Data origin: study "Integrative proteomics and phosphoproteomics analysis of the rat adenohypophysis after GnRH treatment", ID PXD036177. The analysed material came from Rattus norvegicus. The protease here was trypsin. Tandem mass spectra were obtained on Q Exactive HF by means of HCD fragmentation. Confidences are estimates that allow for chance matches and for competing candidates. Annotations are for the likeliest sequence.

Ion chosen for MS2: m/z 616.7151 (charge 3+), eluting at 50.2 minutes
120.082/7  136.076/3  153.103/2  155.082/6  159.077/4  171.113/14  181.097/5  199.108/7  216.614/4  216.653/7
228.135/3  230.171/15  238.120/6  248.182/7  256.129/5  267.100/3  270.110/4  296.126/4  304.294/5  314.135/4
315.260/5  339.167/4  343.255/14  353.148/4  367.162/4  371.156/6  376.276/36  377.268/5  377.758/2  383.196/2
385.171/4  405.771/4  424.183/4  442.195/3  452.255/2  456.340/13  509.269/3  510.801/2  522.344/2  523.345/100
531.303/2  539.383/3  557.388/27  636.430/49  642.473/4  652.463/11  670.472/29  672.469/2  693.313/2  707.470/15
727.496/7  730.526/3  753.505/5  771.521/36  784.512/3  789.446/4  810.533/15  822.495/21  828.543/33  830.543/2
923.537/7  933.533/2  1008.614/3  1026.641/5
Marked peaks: [(376.276, "y1"), (523.345, "y2"), (636.430, "y3"), (707.470, "y4"), (822.495, "y5"), (923.537, "y6"), (510.801, "y7^2"), (343.255, "b1"), (456.340, "b2"), (557.388, "b3"), (670.472, "b4"), (771.521, "b5"), (828.543, "b6"), (1026.641, "b8"), (539.383, "b3-18"), (652.463, "b4-18"), (753.505, "b5-18"), (810.533, "b6-18"), (315.260, "a1"), (642.473, "a4"), (155.082, "internal GP"), (159.077, "internal TG"), (171.113, "internal PT-28"), (181.097, "internal PT-18"), (199.108, "internal PT"), (238.120, "internal TGP-18"), (256.129, "internal TGP"), (296.126, "internal PTN[Deamidated]-18"), (314.135, "internal PTN[Deamidated]"), (371.156, "internal GPTN[Deamidated]"), (385.171, "internal PTN[Deamidated]A"), (120.082, "immonium F"), (230.171, "cleaved tag")]
Peptide call: [TMT6plex]-IITLTGPTN[Deamidated]AIFK[TMT6plex]
How sure: 99%
Molecular formula: C81[13C]8H148N16[15N]2O23; Bond coverage: 12 of 12; From protein: Poly(rC) binding protein 1 (Pcbp1, A0A8I6AH91); Protein positions: 58-70; Protein's organism: Rattus norvegicus; Measured neutral mass: 1847.123 Da; Residues whose order the peaks leave open: none